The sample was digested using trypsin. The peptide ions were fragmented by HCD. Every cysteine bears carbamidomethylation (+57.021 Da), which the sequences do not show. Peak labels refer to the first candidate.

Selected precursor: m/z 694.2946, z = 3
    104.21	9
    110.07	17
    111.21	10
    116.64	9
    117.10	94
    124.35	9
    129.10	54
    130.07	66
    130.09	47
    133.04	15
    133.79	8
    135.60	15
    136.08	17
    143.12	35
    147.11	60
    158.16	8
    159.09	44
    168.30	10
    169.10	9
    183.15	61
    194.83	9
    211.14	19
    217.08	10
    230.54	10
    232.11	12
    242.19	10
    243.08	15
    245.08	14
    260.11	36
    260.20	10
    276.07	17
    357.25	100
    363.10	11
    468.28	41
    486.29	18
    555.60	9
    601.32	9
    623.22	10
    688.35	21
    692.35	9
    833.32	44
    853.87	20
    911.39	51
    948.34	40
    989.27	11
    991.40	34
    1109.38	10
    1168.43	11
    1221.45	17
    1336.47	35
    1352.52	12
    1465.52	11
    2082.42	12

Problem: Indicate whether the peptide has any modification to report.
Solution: No, none.

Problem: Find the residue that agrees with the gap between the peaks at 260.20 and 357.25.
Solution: A difference of 97.05 is observed; it matches proline (P), residue mass 97.05.

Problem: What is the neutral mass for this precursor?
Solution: (m/z − 1.00728) × 3 = 2079.862 Da.

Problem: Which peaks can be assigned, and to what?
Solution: 357.25 is y3 | 147.11 is y1 | 129.10 is y1-H2O | 911.39 is y15^2+ | 130.09 is y1-NH3 | 159.09 is imm(W) | 468.28 is y4-H2O | 260.11 is b2 | 991.40 is y16^2+ | 688.35 is y6 | 853.87 is y14^2+ | 486.29 is y4 | 133.04 is imm(C(cam)) | 232.11 is a2 | 363.10 is int. CDS | 260.20 is y2 | 242.19 is y2-H2O | 601.32 is y5

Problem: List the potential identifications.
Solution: VCDSARDCQDWSDEPIK
Certainty: 0.99

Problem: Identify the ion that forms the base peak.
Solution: You are looking at y3 at m/z 357.25, which corresponds to the last 3 residues (PIK), charge 1+.

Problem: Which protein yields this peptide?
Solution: Low-density lipoprotein receptor (Ldlr, P35951), residues 296 to 312.

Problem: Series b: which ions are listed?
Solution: b2.